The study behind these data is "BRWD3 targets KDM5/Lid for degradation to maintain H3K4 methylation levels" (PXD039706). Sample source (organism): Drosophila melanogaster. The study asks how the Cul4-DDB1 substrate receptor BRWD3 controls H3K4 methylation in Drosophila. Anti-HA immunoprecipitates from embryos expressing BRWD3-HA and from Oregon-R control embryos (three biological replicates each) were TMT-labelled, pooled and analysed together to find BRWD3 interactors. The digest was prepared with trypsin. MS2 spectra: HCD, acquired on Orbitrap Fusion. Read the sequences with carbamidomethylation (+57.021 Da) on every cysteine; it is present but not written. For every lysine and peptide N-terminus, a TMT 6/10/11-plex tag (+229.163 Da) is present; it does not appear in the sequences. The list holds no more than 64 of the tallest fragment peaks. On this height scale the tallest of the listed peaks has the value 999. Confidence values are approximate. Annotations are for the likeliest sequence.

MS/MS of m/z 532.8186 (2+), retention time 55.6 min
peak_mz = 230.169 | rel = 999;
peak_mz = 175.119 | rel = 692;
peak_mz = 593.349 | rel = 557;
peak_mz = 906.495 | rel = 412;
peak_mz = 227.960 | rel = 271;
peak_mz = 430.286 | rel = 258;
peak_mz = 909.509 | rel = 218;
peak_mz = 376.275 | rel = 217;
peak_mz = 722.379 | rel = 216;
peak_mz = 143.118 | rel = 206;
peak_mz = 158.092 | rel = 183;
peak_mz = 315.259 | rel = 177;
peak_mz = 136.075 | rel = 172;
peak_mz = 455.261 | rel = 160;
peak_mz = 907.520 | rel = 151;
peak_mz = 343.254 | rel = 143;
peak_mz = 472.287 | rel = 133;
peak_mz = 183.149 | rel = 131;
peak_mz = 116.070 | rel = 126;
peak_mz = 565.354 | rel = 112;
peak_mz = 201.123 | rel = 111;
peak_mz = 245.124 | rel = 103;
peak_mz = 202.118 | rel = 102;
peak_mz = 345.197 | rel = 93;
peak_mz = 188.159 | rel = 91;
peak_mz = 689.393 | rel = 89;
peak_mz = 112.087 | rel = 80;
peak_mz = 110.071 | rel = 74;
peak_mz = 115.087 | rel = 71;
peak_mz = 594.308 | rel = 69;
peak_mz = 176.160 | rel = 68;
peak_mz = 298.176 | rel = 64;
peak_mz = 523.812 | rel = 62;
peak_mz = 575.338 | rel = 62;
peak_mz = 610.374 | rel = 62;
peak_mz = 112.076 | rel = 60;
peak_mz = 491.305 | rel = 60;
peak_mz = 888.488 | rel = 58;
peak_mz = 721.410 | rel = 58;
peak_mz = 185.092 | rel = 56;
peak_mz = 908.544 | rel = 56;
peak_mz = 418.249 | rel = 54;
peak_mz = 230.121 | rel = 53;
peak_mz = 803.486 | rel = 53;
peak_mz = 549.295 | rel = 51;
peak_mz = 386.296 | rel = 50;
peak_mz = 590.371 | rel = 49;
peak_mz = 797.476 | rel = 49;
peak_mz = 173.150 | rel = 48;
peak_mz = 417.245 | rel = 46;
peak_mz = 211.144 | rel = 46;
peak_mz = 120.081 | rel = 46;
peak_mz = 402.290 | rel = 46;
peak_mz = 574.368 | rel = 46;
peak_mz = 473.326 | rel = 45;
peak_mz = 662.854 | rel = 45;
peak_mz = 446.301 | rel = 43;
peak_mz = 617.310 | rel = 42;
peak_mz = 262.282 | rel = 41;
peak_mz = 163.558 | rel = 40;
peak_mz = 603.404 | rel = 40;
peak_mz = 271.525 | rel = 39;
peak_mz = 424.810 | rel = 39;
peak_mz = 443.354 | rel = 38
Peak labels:
175.119 y1 +R
472.287 y4 +PLS
722.379 y6 +SY
343.254 b1 +I
430.286 b2 +S
593.349 b3 +Y
803.486 b5 +PL
158.092 y1-NH3
245.124 y2-NH3
455.261 y4-NH3
575.338 b3-H2O
315.259 a1
402.290 a2
565.354 a3
523.812 p-H2O^2
298.176 int PLS
112.087 immonium R-NH3
136.075 immonium Y
230.169 intact tag
Match: ISYPLSR (85%) / something unlisted (15%)
Elemental formula: C46[13C]4H82N11[15N]O13 | Calculated mass: 1063.6229 Da | Mass error: -0.2 ppm | Bonds covered: 5 of 6 | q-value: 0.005 | Measured neutral mass: 1063.623 Da